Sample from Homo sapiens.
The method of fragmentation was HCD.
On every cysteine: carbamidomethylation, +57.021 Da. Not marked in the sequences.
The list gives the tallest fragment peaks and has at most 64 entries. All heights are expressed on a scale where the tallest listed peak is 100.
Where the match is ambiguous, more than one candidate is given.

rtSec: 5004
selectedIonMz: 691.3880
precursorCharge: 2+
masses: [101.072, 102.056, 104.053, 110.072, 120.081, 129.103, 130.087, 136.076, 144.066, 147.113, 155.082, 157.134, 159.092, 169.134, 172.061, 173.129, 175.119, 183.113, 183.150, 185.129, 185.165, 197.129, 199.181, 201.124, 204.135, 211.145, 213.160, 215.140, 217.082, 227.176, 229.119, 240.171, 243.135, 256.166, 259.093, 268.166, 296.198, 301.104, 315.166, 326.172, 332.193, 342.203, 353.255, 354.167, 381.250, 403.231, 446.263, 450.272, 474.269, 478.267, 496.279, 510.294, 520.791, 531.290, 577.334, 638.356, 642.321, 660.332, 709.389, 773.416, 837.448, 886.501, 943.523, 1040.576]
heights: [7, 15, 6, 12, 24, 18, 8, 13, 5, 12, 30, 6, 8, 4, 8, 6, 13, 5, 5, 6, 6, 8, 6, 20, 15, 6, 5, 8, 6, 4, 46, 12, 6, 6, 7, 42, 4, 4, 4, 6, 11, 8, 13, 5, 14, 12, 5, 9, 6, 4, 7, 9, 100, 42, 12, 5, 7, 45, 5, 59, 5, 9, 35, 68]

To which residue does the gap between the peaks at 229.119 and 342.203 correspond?
For a gap of 113.084, the match is leucine or isoleucine (L/I), with residue mass 113.084.

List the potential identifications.
LDLPGIIEGAAQGK
Match confidence: 0.99
Competing matches: none

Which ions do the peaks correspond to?
147.113 y1 +K
204.135 y2 +G
332.193 y3 +Q
403.231 y4 +A
474.269 y5 +A
531.290 y6 +G
660.332 y7 +E
773.416 y8 +I
886.501 y9 +I
943.523 y10 +G
1040.576 y11 +P
520.791 y11++
577.334 y12++ +L
229.119 b2 +LD
342.203 b3 +L
496.279 b5 +PG
129.103 y1-H2O
130.087 y1-NH3
315.166 y3-NH3
642.321 y7-H2O
478.267 b5-H2O
201.124 a2
155.082 int PG
183.150 int LP-CO
199.181 int II-CO
211.145 int LP
215.140 int IE-CO
227.176 int II
243.135 int IE
268.166 int LPG
326.172 int DLP
381.250 int LPGI
510.294 int PGIIE
101.072 Imm-Q
102.056 Imm-E

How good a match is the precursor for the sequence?
Theoretical m/z = 691.3879, thus error = +0.1 ppm.

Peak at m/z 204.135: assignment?
m/z 204.135 is identified as y2, representing the last 2 residues (GK), charge 1+.

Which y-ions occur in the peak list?
y1, y2, y3, y4, y5, y6, y7, y8, y9, y10, y11 and y12.